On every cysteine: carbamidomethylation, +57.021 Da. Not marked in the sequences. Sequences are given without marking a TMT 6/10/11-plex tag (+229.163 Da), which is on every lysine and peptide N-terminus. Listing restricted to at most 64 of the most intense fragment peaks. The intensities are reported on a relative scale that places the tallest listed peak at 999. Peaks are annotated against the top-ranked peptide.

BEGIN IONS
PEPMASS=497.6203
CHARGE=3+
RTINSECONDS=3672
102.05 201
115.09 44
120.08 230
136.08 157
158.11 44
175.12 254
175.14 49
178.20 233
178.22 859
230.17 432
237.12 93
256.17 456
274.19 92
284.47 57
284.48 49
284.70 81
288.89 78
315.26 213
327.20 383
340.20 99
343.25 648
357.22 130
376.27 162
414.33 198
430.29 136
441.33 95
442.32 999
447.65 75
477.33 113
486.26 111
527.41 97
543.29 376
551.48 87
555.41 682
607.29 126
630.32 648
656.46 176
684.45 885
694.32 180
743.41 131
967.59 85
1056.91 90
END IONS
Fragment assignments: immonium E 102.05, y1+ 175.12, whole tag 230.17, y2+ 274.19, a1+ 315.26, b1+ 343.25, a2+ 414.33, b2+ 442.32, a3+ 527.41, y5-CH4SO+ 543.29, b3+ 555.41, y5+ 607.29, y6-CH4SO+ 630.32, b4+ 684.45, y6+ 694.32, y7-CH4SO+ 743.41
Call: LVLELSGEM[Oxidation]VR
Reliability: 0.99
Calculated monoisotopic mass: 1489.8377 Da | Bonds covered: 8 of 10 | Measured neutral mass: 1489.839 Da | Order taken from the database: G7-M9

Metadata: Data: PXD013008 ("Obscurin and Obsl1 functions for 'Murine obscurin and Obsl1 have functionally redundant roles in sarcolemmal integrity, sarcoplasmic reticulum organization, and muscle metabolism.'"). The sample analysed here came from Mus musculus. Sample conditions: run type: fraction series; material: tibialis anterior muscle. Digestion protease: trypsin. The instrument was LTQ Orbitrap Elite, and the fragmentation method was HCD.